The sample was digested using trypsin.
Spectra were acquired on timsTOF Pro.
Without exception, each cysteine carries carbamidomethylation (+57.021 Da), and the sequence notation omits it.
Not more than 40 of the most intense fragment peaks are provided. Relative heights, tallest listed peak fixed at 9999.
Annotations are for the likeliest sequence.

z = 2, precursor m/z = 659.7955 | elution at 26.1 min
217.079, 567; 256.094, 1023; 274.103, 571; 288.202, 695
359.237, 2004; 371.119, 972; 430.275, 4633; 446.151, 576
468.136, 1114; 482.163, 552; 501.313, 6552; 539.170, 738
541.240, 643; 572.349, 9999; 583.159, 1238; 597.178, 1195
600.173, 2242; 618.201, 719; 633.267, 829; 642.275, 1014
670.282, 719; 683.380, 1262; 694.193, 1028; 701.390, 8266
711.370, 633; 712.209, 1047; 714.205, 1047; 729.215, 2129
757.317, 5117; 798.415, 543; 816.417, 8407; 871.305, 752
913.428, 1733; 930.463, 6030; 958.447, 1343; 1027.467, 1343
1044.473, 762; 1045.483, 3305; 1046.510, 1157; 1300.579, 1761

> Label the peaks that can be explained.
288.202 (y2), 359.237 (y3), 430.275 (y4), 501.313 (y5), 572.349 (y6), 701.390 (y7), 816.417 (y8), 930.463 (y9), 1045.483 (y10), 274.103 (b3), 618.201 (b6), 683.380 (y7-H2O), 798.415 (y8-H2O), 913.428 (y9-NH3), 1027.467 (y10-H2O), 256.094 (b3-H2O), 371.119 (b4-H2O), 871.305 (b9-H2O), 217.079 (int(TD)), 446.151 (int(TDND))

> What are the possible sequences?
DGTDNDEAAAALR
How sure: 99%

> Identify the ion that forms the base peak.
Assignment for m/z 572.349: y6, i.e. the last 6 residues (AAAALR), charge 1+.